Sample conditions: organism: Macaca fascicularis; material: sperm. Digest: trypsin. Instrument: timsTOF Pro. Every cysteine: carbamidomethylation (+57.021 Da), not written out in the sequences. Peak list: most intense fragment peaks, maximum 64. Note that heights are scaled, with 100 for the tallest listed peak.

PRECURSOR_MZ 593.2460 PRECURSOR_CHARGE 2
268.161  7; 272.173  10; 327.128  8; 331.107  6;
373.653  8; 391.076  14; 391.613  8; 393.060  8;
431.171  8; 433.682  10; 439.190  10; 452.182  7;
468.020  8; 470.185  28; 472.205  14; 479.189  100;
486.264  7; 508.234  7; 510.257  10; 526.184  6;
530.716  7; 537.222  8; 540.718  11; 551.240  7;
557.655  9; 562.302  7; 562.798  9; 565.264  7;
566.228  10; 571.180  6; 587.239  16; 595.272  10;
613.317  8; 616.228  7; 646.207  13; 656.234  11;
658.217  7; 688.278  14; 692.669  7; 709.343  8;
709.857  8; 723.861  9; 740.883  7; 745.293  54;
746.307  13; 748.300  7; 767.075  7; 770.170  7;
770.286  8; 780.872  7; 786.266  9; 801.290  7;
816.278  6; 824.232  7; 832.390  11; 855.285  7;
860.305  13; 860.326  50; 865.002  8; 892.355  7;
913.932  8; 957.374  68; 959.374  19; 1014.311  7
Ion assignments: y3 +CHR = 472.205; y4 +D = 587.239; y5 +T = 688.278; y6 +G = 745.293; y7 +D = 860.326; y8 +P = 957.374; y8^2 = 479.189; y8-H2O^2 = 470.185; internal PDGTDC = 646.207
Best candidate: DIPDGTDCHR
Confidence: confident, 99%
Molecular formula: C46H72N16O19S | Calculated mass: 1184.4880 Da | Share of listed intensity explained: 44% | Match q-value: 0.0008 | Cleavage: one end was not made by the enzyme | Stretches of unproven order: D1-I2, C8-R10